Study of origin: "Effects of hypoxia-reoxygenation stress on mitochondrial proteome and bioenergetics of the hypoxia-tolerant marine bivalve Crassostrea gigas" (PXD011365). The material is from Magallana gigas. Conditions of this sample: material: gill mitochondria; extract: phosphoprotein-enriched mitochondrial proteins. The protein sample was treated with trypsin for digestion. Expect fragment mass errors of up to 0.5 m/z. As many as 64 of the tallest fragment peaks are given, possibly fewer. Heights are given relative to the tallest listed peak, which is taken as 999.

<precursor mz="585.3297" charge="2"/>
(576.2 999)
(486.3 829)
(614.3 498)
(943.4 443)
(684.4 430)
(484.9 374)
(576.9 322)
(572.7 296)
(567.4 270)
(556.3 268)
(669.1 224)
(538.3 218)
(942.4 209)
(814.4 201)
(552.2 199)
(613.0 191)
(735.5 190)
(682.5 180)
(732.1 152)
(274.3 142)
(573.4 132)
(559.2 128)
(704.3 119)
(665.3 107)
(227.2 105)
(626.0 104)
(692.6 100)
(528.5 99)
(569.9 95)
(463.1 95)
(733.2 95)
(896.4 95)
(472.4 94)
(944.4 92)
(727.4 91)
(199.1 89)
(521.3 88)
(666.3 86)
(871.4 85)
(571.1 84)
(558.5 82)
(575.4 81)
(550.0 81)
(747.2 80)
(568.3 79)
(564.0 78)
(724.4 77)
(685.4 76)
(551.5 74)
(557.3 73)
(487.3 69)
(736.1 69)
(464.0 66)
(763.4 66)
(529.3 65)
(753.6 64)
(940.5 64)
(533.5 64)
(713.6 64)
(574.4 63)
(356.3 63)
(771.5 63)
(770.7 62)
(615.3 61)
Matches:
1. LIESLQPDVR, secure
Modified residues: none; Chemical formula: C51H88N14O17; Intensity explained: 49%; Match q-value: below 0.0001; Measured neutral mass: 1168.645 Da; Order taken from the database: P7-D8, V9-R10
What each peak is: 576.2 is precursor-H2O++, 486.3 is y4, 614.3 is y5, 943.4 is y8, 684.4 is b6, 556.3 is b5, 538.3 is b5-H2O, 814.4 is y7, 274.3 is y2, 227.2 is b2, 896.4 is b8, 472.4 is y8++, 944.4 is y8 13C, 727.4 is y6, 199.1 is a2, 685.4 is b6 13C, 557.3 is b5 13C, 487.3 is y4 13C, 763.4 is b7-H2O, 356.3 is b3, 615.3 is y5 13C